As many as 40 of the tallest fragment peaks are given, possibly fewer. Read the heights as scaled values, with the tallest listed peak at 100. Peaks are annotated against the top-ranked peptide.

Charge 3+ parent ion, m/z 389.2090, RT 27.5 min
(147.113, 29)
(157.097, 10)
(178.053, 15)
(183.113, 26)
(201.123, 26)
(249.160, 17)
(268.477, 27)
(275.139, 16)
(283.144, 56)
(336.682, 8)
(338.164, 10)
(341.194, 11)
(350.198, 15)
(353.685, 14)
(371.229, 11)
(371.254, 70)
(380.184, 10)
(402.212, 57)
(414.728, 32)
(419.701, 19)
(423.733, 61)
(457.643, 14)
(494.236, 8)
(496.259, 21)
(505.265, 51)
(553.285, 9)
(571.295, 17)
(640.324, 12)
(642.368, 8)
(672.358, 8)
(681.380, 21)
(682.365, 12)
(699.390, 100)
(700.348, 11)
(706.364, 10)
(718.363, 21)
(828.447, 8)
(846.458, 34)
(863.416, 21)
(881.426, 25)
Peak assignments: 147.113 y1 | 157.097 b1 | 341.194 y6-H2O^2 | 350.198 y6^2 | 414.728 y7-H2O^2 | 423.733 y7^2 | 496.259 y8-H2O^2 | 505.265 y8^2 | 642.368 y5 | 681.380 y6-H2O | 682.365 y6-NH3 | 699.390 y6 | 828.447 y7-H2O | 846.458 y7
Assignment: (carb)-IYFGTRTHK
Reliability: 0.90
Also possible: none found
PTMs: carbamylation on the N-terminus
Chemical formula: C53H80N16O14
Monoisotopic mass: 1164.6040 Da
Bonds covered: 5 of 8
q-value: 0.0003
Observed mass: 1164.605 Da
Residues the ladder does not order: T5-H8

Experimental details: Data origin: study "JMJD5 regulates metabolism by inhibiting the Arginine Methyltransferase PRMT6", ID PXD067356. The study covers Homo sapiens and Mus musculus. Conditions of this sample: genotype: JMJD5 wild type. Digested with trypsin. MS instrument: Orbitrap Fusion Lumos | fragmentation: HCD.